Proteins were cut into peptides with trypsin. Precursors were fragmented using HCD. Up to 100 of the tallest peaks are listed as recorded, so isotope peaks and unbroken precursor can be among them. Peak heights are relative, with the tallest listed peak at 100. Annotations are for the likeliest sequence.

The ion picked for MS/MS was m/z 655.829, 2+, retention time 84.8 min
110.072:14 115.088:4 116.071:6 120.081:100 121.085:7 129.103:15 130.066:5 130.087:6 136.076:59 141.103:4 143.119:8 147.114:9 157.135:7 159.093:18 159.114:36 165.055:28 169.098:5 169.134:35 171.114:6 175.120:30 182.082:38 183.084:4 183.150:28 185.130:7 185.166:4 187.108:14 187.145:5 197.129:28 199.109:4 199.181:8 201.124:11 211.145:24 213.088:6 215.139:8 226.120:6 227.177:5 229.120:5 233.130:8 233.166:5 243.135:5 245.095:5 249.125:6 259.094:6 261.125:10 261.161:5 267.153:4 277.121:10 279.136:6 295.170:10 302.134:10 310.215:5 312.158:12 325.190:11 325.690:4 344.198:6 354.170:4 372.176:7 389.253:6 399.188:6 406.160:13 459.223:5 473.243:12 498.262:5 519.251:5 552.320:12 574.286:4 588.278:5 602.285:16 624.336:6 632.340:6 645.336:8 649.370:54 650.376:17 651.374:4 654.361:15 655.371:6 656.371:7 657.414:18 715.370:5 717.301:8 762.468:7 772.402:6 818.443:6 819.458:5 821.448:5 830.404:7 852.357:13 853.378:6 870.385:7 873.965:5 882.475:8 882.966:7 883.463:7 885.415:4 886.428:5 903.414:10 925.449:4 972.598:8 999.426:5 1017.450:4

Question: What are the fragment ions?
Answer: 120.081 F immonium; 121.085 F immonium 13C; 136.076 Y immonium; 159.114 a2; 169.098 b2-H2O; 182.082 y1; 183.084 y1 13C; 187.108 b2; 295.170 y2; 302.134 b3; 312.158 VDP internal; 344.198 PVF internal; 354.170 EEL-H2O internal; 372.176 EEL internal; 399.188 b4; 406.160 FEE internal; 459.223 DPVF internal; 473.243 PVFE internal; 498.262 b5; 519.251 FEEL internal; 602.285 PVFEE internal; 645.336 b6; 715.370 PVFEEL internal; 885.415 b8-H2O; 903.414 b8

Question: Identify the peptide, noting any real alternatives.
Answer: {"SVDPVFEELLY": 0.99}